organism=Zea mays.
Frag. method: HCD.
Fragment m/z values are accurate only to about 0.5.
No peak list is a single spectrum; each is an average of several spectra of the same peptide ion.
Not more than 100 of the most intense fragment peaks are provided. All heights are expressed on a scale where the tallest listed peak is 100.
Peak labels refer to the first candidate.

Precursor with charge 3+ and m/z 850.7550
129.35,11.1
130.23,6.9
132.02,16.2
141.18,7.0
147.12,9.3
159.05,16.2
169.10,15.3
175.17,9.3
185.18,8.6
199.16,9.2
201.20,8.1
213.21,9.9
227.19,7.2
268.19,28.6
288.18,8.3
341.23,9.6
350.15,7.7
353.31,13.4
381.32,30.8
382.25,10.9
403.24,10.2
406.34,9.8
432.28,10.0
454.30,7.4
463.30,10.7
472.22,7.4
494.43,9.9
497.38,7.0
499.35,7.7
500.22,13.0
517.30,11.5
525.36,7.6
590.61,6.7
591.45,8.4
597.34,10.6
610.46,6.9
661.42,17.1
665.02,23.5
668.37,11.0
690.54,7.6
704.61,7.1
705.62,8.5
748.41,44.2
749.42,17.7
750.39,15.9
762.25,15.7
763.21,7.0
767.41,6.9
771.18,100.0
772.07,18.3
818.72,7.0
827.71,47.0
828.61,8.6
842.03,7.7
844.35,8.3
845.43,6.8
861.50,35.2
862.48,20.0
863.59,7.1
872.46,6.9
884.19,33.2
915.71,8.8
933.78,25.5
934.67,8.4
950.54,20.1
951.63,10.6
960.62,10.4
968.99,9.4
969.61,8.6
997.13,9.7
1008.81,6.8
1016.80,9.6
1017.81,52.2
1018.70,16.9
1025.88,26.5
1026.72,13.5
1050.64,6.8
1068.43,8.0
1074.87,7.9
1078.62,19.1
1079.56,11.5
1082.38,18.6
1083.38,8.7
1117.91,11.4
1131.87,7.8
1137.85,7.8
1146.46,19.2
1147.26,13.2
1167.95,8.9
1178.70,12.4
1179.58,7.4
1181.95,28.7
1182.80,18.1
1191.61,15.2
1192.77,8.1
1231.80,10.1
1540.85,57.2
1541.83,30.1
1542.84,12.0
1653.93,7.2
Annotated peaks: 771.18 = y13++, 1540.85 = y13, 1017.81 = y18++, 827.71 = y14++, 884.19 = y15++, 1541.83 = y13 M+1, 268.19 = y4++, 933.78 = y16++, 665.02 = y11++, 950.54 = y8, 1078.62 = y9, 159.05 = b2, 1191.61 = y10, 500.22 = b5-NH3, 1079.56 = y9 M+1, 517.30 = b5, 668.37 = b7-NH3, 951.63 = y8 M+1, 597.34 = b6-NH3, 403.24 = b4, 406.34 = y3, 968.99 = y17++, 147.12 = y1, 288.18 = b3, 1192.77 = y10 M+1, 1074.87 = y19++, 499.35 = b5-H2O, 1653.93 = y14, 141.18 = b2-H2O, 818.72 = y14-H2O++, 767.41 = b8-NH3
Candidate: SAEDNPAVIIPDHLQVTNTEC[+57.0215]VK [0.99]
Molecular formula: C108H176N30O39S; Theoretical neutral mass: 2549.2432 Da; Matched intensity: 43%; Order not fixed by the main ion series: S1-A2, P11-D12, V16-T19, C21-V22